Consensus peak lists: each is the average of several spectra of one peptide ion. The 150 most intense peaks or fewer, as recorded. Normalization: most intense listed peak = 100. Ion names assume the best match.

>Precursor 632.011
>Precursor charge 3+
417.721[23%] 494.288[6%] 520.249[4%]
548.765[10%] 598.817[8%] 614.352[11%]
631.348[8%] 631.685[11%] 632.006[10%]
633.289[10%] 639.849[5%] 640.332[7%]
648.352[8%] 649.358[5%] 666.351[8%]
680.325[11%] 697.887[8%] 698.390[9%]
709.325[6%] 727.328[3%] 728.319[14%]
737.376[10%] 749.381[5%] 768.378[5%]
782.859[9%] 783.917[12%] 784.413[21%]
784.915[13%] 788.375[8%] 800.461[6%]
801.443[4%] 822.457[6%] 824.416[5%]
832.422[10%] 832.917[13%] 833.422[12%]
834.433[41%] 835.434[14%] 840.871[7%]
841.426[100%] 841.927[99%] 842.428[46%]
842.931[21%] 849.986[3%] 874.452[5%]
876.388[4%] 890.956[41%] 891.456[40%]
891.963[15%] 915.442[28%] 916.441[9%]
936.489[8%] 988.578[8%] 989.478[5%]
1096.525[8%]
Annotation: 666.35 y(6), 822.46 y(7), 936.49 y(8), 598.82 y(10)(2+), 648.35 y(11)(2+), 697.89 y(12)(2+), 783.92 y(14)(2+), 841.43 y(15)(2+), 890.96 y(16)(2+), 874.45 b(16)(2+), 639.85 y(11)-NH3(2+), 832.42 y(15)-H2O(2+), 832.92 y(15)-NH3(2+), 632.01 precursor(3+), 520.25 internal PPSTH, 698.39 y(12)(2+)+i, 784.41 y(14)(2+)+i, 784.92 y(14)(2+)+2i, 833.42 y(15)-NH3(2+)+i, 841.93 y(15)(2+)+i, 842.43 y(15)(2+)+2i, 842.93 y(15)(2+)+3i, 891.46 y(16)(2+)+i, 891.96 y(16)(2+)+2i
Match: IVDGDVVFLNRPPSTHK (firm, 99%)
Modified residues: none
Monoisotopic mass: 1893.0108 Da
Share of listed intensity explained: 63%
Stretches of unproven order: G4-D5, F8-L9, P12-H16

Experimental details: Organism(s): Zea mays. Frag. method: CID.